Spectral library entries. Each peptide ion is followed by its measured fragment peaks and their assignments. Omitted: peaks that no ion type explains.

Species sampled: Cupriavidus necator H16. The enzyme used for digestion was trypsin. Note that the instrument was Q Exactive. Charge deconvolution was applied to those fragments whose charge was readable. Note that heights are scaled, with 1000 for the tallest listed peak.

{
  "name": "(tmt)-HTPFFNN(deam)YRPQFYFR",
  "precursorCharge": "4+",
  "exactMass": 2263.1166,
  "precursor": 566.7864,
  "Mz": [110.072, 112.088, 120.082, 136.077, 158.094, 175.120, 184.120, 226.120, 230.172, 234.644, 305.163, 339.237, 367.231, 450.269, 468.279, 547.323, 632.322, 684.408, 712.401, 857.434, 1176.600, 1291.633, 1388.641, 1405.671, 1535.714, 1552.740, 1699.808],
  "intensity": [271, 71, 1000, 240, 83, 339, 104, 74, 491, 72, 59, 93, 352, 112, 310, 92, 51, 130, 102, 439, 812, 81, 69, 219, 59, 340, 201],
  "label": ["immonium H", "immonium R-NH3", "immonium F", "immonium Y", "y1-NH3", "y1", "b1++", "int. PQ", "tag ion", "b2++", "y2-NH3", "a1", "b1", "b2-H2O", "b2", "b3-H2O", "y4", "a4", "b4", "y6", "y8", "y9", "y10-NH3", "y10", "y11-NH3", "y11", "y12"]
}
Est. probability: 98%

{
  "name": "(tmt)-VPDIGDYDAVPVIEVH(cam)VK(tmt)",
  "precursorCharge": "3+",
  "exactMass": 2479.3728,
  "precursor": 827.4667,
  "Mz": [110.072, 136.076, 169.134, 197.130, 213.088, 230.171, 279.099, 294.158, 301.246, 310.214, 329.240, 376.278, 439.258, 451.147, 475.346, 498.220, 541.320, 654.404, 669.427, 711.427, 732.407, 768.495, 897.540, 1010.624, 1104.542, 1175.580, 1206.745, 1274.648],
  "intensity": [193, 659, 257, 307, 124, 1000, 209, 147, 264, 113, 463, 890, 197, 104, 350, 73, 429, 218, 828, 155, 163, 301, 239, 268, 417, 438, 712, 307],
  "label": ["immonium H", "immonium Y", "int. VP-CO", "int. VP", "int. PD", "tag ion", "int. DY", "int. VH(cam)", "a1", "int. PVI", "b1", "y1", "int. PVIE", "int. GDYD", "y2", "int. PDIGD", "b3", "b4", "y3", "b5", "int. PVIEVH(cam)", "y4", "y5", "y6", "b8", "b9", "y8", "b10"]
}
Est. probability: 90%

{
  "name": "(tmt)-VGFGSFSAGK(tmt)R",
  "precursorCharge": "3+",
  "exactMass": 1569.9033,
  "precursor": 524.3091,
  "Mz": [112.088, 120.082, 158.094, 175.120, 230.172, 301.246, 329.240, 386.262, 515.354, 533.332, 572.374, 590.353, 643.411, 649.391, 659.373, 660.437, 677.383, 730.444, 824.453, 1038.592, 1185.663, 1242.684, 1570.919],
  "intensity": [22, 247, 21, 103, 369, 57, 54, 42, 19, 26, 40, 55, 38, 38, 28, 23, 121, 63, 25, 51, 24, 186, 1000],
  "label": ["immonium R-NH3", "immonium F", "y1-NH3", "y1", "tag ion", "a1", "b1", "b2", "y2-NH3", "b3", "y3-NH3", "b4", "y4-NH3", "a5", "b5-H2O", "y4", "b5", "y5-NH3", "b6", "y8", "y9", "y10", "p"]
}
Est. probability: 99%